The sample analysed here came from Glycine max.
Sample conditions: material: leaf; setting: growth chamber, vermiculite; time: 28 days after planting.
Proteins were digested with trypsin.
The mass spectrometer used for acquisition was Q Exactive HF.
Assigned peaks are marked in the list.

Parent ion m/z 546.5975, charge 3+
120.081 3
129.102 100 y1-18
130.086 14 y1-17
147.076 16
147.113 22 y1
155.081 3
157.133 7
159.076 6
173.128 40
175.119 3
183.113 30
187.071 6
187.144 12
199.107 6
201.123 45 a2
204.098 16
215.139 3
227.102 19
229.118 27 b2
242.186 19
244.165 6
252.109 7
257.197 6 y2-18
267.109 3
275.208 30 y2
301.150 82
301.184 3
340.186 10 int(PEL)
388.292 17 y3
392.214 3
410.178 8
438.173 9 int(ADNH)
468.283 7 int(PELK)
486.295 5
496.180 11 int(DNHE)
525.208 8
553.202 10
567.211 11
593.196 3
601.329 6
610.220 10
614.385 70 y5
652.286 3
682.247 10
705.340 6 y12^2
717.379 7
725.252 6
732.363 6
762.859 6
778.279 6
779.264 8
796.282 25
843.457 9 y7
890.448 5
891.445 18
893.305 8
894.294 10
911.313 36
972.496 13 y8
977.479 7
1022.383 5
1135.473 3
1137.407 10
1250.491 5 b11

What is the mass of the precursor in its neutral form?
1636.771 Da, calculated as (m/z − 1.00728) × 3.

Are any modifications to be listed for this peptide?
No reportable modification.

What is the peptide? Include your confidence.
{"LDADNHENDPELKK": 0.99}

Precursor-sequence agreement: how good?
The mass error is +0.8 ppm, as the calculated m/z is 546.5970.

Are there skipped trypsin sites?
The enzyme failed to cut after K13, giving a count of 1.